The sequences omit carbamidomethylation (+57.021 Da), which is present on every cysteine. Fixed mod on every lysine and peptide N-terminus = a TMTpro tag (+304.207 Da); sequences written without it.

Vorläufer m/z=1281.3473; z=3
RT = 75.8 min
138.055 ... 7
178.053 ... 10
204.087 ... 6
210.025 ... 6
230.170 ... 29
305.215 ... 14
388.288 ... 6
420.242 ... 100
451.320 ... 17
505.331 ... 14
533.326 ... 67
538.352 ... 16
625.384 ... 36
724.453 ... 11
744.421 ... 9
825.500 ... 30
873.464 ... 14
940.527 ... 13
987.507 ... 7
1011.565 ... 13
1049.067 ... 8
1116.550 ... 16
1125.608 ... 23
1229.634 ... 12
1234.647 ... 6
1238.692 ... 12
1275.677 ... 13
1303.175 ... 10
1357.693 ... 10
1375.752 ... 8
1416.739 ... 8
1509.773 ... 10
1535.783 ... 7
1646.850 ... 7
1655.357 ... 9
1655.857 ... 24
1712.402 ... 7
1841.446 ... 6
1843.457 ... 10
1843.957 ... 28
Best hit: DIPNENELQFQIKECHLNADTVSSK [very strong]
Modifications: only the fixed ones | Calculated mass: 3841.0138 Da | Matched intensity: 77% | Taxon: Mus musculus
Ions assigned:
m/z 305.215: cleaved tag
m/z 420.242: b1
m/z 451.320: y1
m/z 505.331: a2
m/z 533.326: b2
m/z 538.352: y2
m/z 625.384: y3
m/z 724.453: y4
m/z 744.421: b4
m/z 825.500: y5
m/z 873.464: b5
m/z 940.527: y6
m/z 987.507: b6
m/z 1011.565: y7
m/z 1049.067: y13++
m/z 1116.550: b7
m/z 1125.608: y8
m/z 1229.634: b8
m/z 1238.692: y9
m/z 1275.677: precursor-NH3+++
m/z 1357.693: b9
m/z 1375.752: y10
m/z 1535.783: y11
m/z 1646.850: y23-NH3++
m/z 1655.357: y23++
m/z 1655.857: y23++ isotope

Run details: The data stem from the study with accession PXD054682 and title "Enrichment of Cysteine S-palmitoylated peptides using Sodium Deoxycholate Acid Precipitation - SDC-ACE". Species in the dataset: Acyrthosiphon pisum and Mus musculus. Proteins were digested with trypsin. These are HCD spectra.